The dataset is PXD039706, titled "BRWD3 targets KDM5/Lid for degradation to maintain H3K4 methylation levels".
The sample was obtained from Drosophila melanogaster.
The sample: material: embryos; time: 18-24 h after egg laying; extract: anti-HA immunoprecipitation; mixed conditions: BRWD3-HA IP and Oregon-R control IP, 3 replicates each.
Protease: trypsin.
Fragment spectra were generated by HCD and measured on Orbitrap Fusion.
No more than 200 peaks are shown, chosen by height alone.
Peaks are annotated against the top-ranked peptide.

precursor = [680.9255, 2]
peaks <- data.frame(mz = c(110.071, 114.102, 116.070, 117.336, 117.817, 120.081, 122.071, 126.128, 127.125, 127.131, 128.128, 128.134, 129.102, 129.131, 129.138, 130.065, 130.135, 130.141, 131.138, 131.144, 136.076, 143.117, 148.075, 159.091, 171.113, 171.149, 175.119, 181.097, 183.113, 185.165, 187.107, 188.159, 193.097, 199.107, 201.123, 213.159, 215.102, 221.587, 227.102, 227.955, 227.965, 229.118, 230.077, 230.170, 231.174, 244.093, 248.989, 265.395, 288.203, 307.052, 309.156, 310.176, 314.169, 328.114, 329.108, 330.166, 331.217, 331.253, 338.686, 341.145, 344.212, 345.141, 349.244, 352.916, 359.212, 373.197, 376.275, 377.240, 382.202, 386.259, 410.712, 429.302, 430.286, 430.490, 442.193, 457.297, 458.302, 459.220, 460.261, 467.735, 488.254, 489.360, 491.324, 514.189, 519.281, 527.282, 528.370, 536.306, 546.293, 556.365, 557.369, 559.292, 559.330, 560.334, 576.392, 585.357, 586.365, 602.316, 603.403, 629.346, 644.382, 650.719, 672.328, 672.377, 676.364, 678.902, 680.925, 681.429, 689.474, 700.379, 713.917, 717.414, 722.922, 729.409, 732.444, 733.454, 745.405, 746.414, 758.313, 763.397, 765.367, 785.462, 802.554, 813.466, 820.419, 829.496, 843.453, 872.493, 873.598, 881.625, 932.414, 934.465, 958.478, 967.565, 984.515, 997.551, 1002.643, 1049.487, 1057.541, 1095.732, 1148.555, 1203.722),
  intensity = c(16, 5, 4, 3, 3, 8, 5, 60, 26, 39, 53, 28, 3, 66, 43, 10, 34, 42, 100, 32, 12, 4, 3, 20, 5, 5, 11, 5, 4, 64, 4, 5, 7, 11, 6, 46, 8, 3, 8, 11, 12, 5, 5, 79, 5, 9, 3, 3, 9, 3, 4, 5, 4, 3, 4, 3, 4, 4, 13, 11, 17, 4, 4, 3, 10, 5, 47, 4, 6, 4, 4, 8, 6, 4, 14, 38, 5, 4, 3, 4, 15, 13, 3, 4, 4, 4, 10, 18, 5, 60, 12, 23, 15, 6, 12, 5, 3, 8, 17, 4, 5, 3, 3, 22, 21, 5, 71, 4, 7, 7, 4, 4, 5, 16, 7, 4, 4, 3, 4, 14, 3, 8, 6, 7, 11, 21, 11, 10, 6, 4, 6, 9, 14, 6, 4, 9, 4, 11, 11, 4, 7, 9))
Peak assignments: y1 +K[TMT6plex] (376.275); y2 +L (489.360); y3 +S (576.392); y4 +L (689.474); y5 +I (802.554); y6 +A (873.598); y7 +E (1002.643); b1 +[TMT6plex]-E (359.212); b2 +E (488.254); b3 +A (559.292); b4 +I (672.377); b5 +L (785.462); b6 +S (872.493); b7-H2O (967.565); a1 (331.217); a2 (460.261); a4 (644.382); precursor 2+ (680.925); whole tag (230.170); reporter ion (126.128); reporter ion (127.125); reporter ion (127.131); reporter ion (128.128); reporter ion (128.134); reporter ion (129.131); reporter ion (129.138); reporter ion (130.135); reporter ion (130.141); reporter ion (131.138); reporter ion (131.144); whole tag M+1 (231.174); precursor 2+ M+1 (681.429)
Best match: [TMT6plex]-EEAILSLK[TMT6plex] 0.99
Modifications: a TMT 6/10/11-plex tag on the N-terminus and a TMT 6/10/11-plex tag on K8 | Chemical formula: C56[13C]8H111N11[15N]2O18 | Theoretical neutral mass: 1359.8379 Da | Precursor error: -1.1 ppm | Intensity explained: 48% | Backbone bonds with an ion: 7 of 7 | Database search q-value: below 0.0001 | Neutral mass: 1359.836 Da